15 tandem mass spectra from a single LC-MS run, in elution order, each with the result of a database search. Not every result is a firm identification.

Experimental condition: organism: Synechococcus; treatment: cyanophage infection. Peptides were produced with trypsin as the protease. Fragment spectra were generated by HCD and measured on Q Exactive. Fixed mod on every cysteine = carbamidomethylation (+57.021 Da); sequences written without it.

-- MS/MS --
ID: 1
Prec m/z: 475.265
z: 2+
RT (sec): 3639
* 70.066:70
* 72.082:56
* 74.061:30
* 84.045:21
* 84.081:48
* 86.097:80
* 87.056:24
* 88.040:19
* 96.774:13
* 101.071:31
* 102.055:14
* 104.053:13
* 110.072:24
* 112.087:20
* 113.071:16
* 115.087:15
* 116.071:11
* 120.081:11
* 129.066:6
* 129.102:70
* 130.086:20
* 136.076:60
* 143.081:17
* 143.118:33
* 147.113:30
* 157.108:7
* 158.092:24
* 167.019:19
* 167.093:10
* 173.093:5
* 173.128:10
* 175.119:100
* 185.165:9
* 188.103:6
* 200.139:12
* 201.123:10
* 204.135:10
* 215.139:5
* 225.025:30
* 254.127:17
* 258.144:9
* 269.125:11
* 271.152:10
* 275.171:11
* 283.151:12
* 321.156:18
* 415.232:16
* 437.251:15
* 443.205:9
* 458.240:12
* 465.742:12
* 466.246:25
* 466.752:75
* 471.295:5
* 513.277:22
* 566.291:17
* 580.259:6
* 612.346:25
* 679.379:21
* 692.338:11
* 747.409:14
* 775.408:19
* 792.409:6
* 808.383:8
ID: NRLEVYR (99%)
Peak labels:
175.119  y1
86.097  imm(L/I)
466.752  p-NH3 2+
136.076  imm(Y)
72.082  imm(V)
612.346  b5
87.056  a1
158.092  y1-NH3
513.277  b4
679.379  y5
84.045  imm(E-H2O)
112.087  imm(R-NH3)
775.408  b6
321.156  y2-NH3
254.127  b2-NH3
566.291  y4
437.251  y3
102.055  imm(E)
271.152  b2
157.108  y1-H2O

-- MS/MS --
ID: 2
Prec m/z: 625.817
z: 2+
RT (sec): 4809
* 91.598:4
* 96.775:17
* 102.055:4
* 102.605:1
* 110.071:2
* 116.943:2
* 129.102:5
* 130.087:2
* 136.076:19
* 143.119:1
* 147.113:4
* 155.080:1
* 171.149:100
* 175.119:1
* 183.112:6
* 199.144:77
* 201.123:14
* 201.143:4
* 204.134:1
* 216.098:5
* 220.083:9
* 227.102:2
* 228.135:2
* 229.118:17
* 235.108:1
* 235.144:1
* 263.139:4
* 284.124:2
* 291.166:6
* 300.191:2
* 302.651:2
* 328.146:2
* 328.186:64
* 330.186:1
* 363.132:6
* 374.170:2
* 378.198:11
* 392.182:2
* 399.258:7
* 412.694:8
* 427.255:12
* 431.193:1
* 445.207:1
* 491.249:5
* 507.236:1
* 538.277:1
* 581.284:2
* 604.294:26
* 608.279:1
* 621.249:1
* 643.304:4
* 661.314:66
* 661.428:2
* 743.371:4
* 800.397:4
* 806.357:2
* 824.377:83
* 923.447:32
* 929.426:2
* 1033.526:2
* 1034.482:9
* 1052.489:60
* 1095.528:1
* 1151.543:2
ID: VVEVYGPESSGK (99%)
Peak labels:
171.149  a2
824.377  y8
199.144  b2
661.314  y7
328.186  b3
1052.489  y10
923.447  y9
604.294  y6
136.076  imm(Y)
229.118  internal VE
201.123  internal VE-CO
427.255  b4
378.198  y4
1034.482  y10-H2O
412.694  y8 2+
399.258  a4
291.166  y3
129.102  y1-H2O
491.249  internal VEVY
147.113  y1
263.139  internal VY
102.055  imm(E)
643.304  y7-H2O
374.170  internal EVY-H2O
227.102  internal PE
284.124  internal GPE
130.087  y1-NH3
300.191  a3
392.182  internal EVY
302.651  y6 2+
204.134  y2
507.236  y5
155.080  internal GP
235.144  internal VY-CO

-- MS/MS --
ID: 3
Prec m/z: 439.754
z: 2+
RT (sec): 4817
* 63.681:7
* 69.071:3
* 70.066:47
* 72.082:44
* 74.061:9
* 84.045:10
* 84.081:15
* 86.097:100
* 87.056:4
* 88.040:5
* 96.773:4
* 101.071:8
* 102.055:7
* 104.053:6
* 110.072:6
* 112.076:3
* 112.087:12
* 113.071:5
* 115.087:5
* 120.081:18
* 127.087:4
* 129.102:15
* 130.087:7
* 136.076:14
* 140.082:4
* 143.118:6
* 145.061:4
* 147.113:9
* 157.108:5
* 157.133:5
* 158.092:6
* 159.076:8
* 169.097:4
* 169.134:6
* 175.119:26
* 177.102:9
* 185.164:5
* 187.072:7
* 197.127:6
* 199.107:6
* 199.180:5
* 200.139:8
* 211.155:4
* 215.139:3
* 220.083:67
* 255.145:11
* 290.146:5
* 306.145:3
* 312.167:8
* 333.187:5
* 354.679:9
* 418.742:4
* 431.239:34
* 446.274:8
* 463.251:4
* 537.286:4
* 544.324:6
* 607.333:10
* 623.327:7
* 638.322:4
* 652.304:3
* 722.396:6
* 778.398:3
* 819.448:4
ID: RVFFGPR (98%)
Peak labels:
70.066  imm(P)
72.082  imm(V)
431.239  p-NH3 2+
175.119  y1
120.081  imm(F)
112.087  imm(R-NH3)
255.145  y2-NH3
607.333  b5
312.167  y5 2+
623.327  y5
158.092  y1-NH3
722.396  y6
157.108  y1-H2O

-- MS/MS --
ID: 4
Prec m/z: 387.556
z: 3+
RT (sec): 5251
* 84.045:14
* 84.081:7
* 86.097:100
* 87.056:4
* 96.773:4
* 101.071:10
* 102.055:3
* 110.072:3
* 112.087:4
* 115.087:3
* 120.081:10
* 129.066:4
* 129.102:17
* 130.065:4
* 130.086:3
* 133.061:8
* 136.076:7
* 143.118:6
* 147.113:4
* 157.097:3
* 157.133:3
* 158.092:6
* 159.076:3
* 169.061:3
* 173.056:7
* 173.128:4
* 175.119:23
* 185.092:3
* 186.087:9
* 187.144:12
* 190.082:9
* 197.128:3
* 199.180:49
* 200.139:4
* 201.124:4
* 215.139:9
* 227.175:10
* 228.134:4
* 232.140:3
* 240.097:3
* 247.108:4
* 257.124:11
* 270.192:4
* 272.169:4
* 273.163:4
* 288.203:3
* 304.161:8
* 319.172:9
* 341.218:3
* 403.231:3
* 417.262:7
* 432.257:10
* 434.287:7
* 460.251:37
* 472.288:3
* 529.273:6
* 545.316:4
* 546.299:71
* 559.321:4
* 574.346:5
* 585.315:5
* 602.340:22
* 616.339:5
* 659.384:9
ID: RIFQGVGVER (99%)
Peak labels:
86.097  imm(L/I)
460.251  y4
175.119  y1
602.340  b5
84.045  imm(E-H2O)
120.081  imm(F)
101.071  imm(Q)
304.161  y2
417.262  b3
158.092  y1-NH3
616.339  y6
585.315  b5-NH3
574.346  a5
545.316  b4
559.321  y5
270.192  b2
112.087  imm(R-NH3)
273.163  b4 2+
102.055  imm(E)
403.231  y3

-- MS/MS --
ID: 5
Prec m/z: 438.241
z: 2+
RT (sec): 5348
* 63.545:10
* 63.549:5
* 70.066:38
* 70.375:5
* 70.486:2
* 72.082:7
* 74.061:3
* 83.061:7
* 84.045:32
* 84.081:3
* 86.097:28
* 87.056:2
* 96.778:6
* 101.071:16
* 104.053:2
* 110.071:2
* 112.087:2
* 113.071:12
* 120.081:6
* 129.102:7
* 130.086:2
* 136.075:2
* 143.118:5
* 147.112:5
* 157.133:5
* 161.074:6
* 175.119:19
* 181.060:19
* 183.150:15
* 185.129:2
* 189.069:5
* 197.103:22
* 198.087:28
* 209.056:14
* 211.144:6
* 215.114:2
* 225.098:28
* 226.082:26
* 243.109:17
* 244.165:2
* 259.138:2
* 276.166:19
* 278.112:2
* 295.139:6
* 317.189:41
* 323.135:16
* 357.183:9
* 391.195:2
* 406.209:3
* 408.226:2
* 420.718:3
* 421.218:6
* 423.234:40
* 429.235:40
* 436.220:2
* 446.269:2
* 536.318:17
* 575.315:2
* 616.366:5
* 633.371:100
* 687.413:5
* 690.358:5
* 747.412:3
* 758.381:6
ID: QNPLFTR (99%)
Peak labels:
633.371  y5
317.189  y5 2+
429.235  p-H2O 2+
423.234  y3
70.066  imm(P)
84.045  imm(Q-NH3)
225.098  b2-H2O
86.097  imm(L/I)
226.082  b2-NH3
276.166  y2
175.119  y1
536.318  y4
243.109  b2
101.071  a1
323.135  b3-NH3
183.150  internal PL-CO
211.144  internal PL
120.081  imm(F)
747.412  y6
406.209  y3-NH3
74.061  imm(T)
87.056  imm(N)
259.138  y2-NH3
112.087  imm(R-NH3)
436.220  b4-NH3
215.114  a2

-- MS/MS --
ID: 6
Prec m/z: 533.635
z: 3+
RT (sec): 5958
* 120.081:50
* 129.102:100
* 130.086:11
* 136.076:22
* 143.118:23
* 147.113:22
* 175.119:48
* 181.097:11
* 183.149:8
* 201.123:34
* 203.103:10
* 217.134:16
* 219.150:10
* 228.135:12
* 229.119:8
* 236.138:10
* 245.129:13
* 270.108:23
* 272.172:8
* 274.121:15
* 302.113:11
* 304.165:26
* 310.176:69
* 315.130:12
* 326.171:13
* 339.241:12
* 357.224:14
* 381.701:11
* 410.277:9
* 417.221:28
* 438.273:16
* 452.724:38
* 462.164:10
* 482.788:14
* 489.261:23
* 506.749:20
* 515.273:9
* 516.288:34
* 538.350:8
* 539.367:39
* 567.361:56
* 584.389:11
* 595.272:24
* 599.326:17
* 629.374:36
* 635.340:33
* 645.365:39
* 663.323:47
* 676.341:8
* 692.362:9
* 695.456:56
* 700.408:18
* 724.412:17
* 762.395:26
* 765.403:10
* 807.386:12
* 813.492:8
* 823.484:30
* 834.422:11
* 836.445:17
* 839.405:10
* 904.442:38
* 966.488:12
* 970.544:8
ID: RLSPIKPGDPIDYK (99%)
Peak labels:
129.102  y1-H2O
310.176  y2
695.456  b6
567.361  b5
539.367  a5
645.365  b12 2+
452.724  y8 2+
904.442  y8
635.340  y5
595.272  internal PGDPID
270.108  internal PGD
136.076  imm(Y)
147.113  y1
357.224  b3
326.171  internal DPI
807.386  y7
339.241  internal PIK
130.086  y1-NH3

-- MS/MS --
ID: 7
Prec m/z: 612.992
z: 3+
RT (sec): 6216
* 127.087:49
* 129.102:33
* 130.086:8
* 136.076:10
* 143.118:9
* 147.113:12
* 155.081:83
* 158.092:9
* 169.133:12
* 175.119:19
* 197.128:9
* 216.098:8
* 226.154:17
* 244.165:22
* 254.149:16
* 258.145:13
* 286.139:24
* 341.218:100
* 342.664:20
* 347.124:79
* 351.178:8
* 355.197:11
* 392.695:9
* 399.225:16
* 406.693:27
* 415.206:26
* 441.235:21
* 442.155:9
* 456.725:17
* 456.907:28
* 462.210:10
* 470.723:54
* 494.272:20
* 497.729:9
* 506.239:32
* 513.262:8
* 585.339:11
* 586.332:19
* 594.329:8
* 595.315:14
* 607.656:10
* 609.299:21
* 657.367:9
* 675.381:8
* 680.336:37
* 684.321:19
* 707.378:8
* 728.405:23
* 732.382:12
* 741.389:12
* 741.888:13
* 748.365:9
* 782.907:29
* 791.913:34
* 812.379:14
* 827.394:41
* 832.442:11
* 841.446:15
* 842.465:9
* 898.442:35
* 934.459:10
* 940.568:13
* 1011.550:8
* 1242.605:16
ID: unidentified

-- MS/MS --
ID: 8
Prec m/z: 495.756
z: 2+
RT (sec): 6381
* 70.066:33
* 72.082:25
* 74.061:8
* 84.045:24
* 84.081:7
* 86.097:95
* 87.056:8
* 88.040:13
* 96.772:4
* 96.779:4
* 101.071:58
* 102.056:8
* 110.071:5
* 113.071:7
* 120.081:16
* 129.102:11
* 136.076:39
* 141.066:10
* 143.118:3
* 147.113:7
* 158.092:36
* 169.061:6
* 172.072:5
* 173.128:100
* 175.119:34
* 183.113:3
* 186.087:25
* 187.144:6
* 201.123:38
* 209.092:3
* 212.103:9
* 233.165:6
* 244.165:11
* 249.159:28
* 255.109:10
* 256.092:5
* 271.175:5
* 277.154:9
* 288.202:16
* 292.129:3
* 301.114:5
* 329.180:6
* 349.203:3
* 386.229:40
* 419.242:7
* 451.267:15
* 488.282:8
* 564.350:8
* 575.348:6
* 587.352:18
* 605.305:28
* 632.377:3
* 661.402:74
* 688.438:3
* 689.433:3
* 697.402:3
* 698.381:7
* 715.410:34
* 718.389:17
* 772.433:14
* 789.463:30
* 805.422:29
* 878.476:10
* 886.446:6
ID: NASLGEMIR (99%)
Peak labels:
86.097  imm(L/I)
158.092  a2
175.119  y1
805.422  y7
605.305  y5
186.087  b2
84.045  imm(E-H2O)
718.389  y6
288.202  y2
255.109  b3-H2O
102.056  imm(E)
87.056  a1
419.242  y3
329.180  internal ASLG
169.061  b2-NH3
271.175  y2-NH3
256.092  b3-NH3

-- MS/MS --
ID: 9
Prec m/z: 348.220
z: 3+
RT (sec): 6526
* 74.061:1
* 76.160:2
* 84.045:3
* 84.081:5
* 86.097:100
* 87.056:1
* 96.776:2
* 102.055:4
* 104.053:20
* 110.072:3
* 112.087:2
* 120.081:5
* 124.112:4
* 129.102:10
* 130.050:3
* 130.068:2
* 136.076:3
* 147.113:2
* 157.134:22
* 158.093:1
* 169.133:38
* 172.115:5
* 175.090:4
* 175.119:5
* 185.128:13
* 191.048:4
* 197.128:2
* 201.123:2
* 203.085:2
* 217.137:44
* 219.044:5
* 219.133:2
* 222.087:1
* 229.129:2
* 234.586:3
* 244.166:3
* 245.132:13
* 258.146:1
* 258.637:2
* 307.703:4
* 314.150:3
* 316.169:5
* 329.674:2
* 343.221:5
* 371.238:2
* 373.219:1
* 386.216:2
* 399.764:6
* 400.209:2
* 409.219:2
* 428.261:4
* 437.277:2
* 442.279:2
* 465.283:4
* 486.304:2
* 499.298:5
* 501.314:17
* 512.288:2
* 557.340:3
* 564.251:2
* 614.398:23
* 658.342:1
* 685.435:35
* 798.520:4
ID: LMLALTRPK (99%)
Peak labels:
86.097  imm(L/I)
217.137  a2
685.435  y6
614.398  y5
157.134  internal LA-CO
104.053  imm(M)
501.314  y4
245.132  b2
185.128  internal LA
129.102  y1-H2O
399.764  y7 2+
84.081  imm(K-NH3)
343.221  y6 2+
316.169  internal MLA
307.703  y5 2+
798.520  y7
465.283  y8 2+
244.166  y2
442.279  internal ALTR
371.238  internal LTR
147.113  y1
112.087  imm(R-NH3)
74.061  y1 2+

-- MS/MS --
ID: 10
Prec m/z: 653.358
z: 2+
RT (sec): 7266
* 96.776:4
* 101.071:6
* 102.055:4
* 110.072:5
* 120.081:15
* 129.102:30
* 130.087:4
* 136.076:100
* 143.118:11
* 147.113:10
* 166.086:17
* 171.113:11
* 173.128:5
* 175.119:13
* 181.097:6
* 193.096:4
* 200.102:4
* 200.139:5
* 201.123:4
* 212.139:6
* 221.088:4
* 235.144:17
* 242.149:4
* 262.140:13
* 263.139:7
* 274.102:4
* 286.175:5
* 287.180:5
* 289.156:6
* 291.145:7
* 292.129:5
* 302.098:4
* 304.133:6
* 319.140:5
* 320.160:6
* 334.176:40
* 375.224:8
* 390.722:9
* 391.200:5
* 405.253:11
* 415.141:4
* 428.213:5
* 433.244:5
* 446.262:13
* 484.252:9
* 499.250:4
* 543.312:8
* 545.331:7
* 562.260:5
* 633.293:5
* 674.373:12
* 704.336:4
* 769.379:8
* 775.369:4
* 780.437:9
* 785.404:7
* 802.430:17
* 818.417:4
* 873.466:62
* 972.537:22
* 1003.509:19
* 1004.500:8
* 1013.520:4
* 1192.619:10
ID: LGYVAQEVAIDK (99%)
Peak labels:
136.076  imm(Y)
873.466  y8
334.176  b3
129.102  y1-H2O
972.537  y9
235.144  internal YV-CO
802.430  y7
262.140  y2
446.262  y4
674.373  y6
171.113  b2
405.253  a4
143.118  a2
1192.619  y11
147.113  y1
375.224  y3
263.139  internal YV
785.404  y7-NH3
545.331  y5
101.071  imm(Q)
320.160  internal GYV
391.200  internal GYVA
433.244  b4
428.213  internal VAQE
130.087  y1-NH3
200.102  internal AQ
102.055  imm(E)

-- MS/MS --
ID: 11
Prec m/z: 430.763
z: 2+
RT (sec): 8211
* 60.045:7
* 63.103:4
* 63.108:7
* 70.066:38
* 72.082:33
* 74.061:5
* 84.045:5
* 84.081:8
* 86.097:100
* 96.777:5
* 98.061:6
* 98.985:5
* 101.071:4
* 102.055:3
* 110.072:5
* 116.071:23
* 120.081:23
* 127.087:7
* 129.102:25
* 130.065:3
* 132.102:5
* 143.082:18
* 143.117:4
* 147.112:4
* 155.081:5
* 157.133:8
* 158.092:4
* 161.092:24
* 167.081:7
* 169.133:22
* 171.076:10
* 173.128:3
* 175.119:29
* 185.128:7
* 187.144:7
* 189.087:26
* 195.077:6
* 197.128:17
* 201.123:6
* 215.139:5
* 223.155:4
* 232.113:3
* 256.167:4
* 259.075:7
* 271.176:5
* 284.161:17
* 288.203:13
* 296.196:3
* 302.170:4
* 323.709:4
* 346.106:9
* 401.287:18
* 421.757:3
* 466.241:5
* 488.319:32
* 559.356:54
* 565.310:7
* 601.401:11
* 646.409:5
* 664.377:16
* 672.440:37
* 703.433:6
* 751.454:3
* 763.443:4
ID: TSASLLLR (98%)
Peak labels:
86.097  imm(L/I)
672.440  y6
175.119  y1
189.087  b2
161.092  a2
401.287  y3
288.203  y2
601.401  y5
171.076  b2-H2O
60.045  imm(S)
74.061  a1
271.176  y2-NH3
158.092  y1-NH3
421.757  p-H2O 2+

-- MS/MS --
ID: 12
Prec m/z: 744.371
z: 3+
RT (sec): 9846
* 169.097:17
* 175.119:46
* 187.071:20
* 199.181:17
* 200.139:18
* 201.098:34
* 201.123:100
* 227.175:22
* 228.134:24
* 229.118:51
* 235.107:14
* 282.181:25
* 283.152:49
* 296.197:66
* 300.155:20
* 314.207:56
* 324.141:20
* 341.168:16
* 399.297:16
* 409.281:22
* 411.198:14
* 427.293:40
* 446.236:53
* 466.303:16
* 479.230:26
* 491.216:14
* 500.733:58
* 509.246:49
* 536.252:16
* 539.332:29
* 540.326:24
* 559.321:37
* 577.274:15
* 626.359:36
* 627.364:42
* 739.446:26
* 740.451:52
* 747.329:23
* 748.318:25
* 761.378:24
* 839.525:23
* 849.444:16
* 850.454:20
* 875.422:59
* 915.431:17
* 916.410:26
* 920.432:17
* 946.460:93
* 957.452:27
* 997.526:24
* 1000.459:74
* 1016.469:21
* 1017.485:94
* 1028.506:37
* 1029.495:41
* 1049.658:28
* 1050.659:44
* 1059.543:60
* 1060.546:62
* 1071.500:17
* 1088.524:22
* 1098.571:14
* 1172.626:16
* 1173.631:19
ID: unknown

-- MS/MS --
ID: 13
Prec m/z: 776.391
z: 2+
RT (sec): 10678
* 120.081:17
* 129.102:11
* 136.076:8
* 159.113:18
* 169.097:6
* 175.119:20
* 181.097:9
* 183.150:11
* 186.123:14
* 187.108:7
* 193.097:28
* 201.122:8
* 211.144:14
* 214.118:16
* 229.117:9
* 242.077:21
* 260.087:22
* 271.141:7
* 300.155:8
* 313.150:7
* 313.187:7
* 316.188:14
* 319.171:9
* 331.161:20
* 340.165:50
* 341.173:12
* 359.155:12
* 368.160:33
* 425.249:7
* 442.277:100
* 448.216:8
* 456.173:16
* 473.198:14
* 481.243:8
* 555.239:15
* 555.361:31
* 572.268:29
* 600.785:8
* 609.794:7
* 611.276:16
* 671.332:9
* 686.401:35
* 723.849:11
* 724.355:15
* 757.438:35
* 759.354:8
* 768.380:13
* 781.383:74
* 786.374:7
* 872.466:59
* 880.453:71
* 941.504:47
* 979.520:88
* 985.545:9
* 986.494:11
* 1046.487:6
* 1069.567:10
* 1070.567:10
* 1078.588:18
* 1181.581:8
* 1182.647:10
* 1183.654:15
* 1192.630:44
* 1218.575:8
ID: DSGVDVVVGLYEGSR (90%)
Peak labels:
979.520  y9
781.383  y7
880.453  y8
260.087  b3
242.077  b3-H2O
331.161  a4
175.119  y1
1078.588  y10
611.276  y5
456.173  b5-H2O
555.239  b6-H2O
724.355  y6
359.155  b4
319.171  y3
136.076  imm(Y)
448.216  y4

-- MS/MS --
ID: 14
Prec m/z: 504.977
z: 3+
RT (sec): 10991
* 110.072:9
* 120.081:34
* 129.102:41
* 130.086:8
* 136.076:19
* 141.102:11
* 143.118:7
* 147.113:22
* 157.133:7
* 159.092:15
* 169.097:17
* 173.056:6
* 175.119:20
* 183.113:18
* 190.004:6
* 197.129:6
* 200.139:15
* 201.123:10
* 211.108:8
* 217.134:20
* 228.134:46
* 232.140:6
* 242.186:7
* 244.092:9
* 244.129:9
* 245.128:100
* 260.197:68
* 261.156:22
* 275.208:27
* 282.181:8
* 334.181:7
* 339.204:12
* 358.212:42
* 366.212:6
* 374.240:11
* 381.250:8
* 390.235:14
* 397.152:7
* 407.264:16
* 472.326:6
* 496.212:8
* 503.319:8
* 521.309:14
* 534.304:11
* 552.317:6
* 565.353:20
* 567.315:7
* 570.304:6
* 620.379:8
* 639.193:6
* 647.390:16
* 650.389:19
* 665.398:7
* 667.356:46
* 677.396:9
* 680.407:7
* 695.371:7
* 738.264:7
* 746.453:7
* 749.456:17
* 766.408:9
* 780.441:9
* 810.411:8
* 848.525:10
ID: unknown

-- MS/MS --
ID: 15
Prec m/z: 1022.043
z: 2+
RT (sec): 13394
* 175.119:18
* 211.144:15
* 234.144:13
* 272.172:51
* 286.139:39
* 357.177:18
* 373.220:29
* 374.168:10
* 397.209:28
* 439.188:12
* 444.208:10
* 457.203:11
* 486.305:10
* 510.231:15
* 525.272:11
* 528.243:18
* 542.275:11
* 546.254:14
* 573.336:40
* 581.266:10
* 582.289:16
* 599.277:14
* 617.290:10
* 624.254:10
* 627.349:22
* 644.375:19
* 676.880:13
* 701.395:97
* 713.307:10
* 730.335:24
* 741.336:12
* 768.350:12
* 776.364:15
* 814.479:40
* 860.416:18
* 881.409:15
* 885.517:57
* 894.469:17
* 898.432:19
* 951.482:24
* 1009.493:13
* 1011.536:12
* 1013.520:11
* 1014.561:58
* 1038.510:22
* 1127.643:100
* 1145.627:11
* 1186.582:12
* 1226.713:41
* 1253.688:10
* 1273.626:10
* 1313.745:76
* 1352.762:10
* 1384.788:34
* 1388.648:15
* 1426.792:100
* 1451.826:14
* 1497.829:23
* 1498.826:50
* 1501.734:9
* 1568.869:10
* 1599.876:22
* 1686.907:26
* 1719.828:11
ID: unknown